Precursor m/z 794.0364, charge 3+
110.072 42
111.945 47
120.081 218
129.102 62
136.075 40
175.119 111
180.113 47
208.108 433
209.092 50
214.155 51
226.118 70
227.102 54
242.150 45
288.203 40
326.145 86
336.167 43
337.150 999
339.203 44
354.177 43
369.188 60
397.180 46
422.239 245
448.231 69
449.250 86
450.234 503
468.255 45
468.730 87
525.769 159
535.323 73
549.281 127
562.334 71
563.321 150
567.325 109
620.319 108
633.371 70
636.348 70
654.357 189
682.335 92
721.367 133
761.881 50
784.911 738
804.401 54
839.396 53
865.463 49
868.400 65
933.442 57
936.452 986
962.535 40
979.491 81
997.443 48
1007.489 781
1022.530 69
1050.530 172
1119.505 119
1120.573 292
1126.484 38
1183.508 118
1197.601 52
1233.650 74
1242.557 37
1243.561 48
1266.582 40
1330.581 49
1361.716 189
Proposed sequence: RPDVVSPGGNAFGEEM(+15.99)TATC(+57.02)LR
Probability correct: 99%
Modified residues: oxidation on M16 and carbamidomethylation on C20
Chemical formula: C98H158N30O35S2
Calculated monoisotopic mass: 2379.0947 Da
Precursor mass error: -3.1 ppm
Matched intensity: 28%
Cleavages seen: 16 of 21
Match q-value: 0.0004
Neutral mass: 2379.087 Da
Residues whose order the peaks leave open: R1-D3, P7-N10
Matched peaks:
| m/z | ion |
|---|---|
| 175.119 | y1 |
| 288.203 | y2 |
| 448.231 | y3 |
| 549.281 | y4 |
| 620.319 | y5 |
| 721.367 | y6 |
| 868.400 | y7 |
| 997.443 | y8 |
| 1126.484 | y9 |
| 1183.508 | y10 |
| 1330.581 | y11 |
| 369.188 | b3 |
| 468.255 | b4 |
| 567.325 | b5 |
| 654.357 | b6 |
| 979.491 | b10 |
| 1050.530 | b11 |
| 525.769 | b11²⁺ |
| 1197.601 | b12 |
| 804.401 | y7-CH4SO |
| 933.442 | y8-CH4SO |
| 1119.505 | y10-CH4SO |
| 1266.582 | y11-CH4SO |
| 226.118 | b4-NH3²⁺ |
| 636.348 | b6-H2O |
| 1022.530 | a11 |
| 326.145 | int. PGGN |
| 397.180 | int. PGGNA |
| 120.081 | imm(F) |

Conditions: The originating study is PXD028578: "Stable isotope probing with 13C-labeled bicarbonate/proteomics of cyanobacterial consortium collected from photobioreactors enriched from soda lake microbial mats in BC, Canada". Sample from Phormidium sp. OSCR. The sample: material: cell pellet; treatment: 13C-bicarbonate (2% 13C); setting: stirred photobioreactor, 16:8 h light:dark. Digested with trypsin. Instrument: Q Exactive (fragmentation by HCD).